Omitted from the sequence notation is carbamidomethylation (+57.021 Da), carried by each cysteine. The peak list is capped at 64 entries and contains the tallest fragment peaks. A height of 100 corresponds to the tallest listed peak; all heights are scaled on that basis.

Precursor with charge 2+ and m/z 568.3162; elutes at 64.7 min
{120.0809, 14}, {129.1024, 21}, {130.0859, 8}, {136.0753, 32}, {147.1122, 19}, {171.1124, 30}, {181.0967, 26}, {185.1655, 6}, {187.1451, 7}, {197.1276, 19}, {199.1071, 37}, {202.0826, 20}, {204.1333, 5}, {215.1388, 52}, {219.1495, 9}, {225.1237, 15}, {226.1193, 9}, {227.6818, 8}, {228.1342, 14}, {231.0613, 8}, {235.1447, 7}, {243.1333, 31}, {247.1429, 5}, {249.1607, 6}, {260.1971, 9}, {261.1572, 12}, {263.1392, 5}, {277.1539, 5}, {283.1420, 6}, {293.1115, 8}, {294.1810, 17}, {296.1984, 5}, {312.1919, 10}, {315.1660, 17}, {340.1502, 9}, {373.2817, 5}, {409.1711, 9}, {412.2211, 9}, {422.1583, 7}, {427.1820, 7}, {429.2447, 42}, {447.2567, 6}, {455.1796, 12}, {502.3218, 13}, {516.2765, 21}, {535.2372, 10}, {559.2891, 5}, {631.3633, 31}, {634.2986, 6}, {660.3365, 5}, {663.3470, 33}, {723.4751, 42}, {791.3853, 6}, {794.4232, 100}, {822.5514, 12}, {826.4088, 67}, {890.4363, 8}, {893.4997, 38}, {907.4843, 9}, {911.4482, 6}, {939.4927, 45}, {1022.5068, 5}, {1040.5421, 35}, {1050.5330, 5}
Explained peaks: 129.1024 (y1-H2O), 130.0859 (y1-NH3), 136.0753 (imm. Y), 147.1122 (y1), 215.1388 (a2), 225.1237 (b2-H2O), 243.1333 (b2), 260.1971 (y2), 373.2817 (y3), 447.2567 (y7++), 502.3218 (y4), 535.2372 (int. YEEL), 631.3633 (y5), 634.2986 (b5), 794.4232 (y6), 893.4997 (y7)
First choice: ELVYEELLK
Confidence: 0.99
Mods: none | Chemical formula: C53H86N10O17 | Monoisotopic mass: 1134.6172 Da | Error: +0.5 ppm | Share of listed intensity explained: 36% | From protein: Inter-alpha-trypsin inhibitor heavy chain H4 (ITIH4, Q14624) | Protein positions: 143-151 | Organism: Homo sapiens | Precursor neutral mass: 1134.618 Da | Specificity: one end was not made by the enzyme | Order not shown by the fragments: E1-L2

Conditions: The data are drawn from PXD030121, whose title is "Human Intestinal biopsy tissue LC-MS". Sample source (organism): Homo sapiens. Biopsy ground in liquid nitrogen, TCA/acetone precipitation, urea solubilisation, reduction/alkylation, trypsin digestion; EASY-nLC 1200 nanoflow LC, Orbitrap Exploris 480, label-free. Sample conditions: material: colon biopsy tissue; clinical group: severe ulcerative colitis; treatment: none (no infliximab history). Protease: trypsin. The instrument in this experiment was Orbitrap Exploris 480; ions were fragmented by HCD.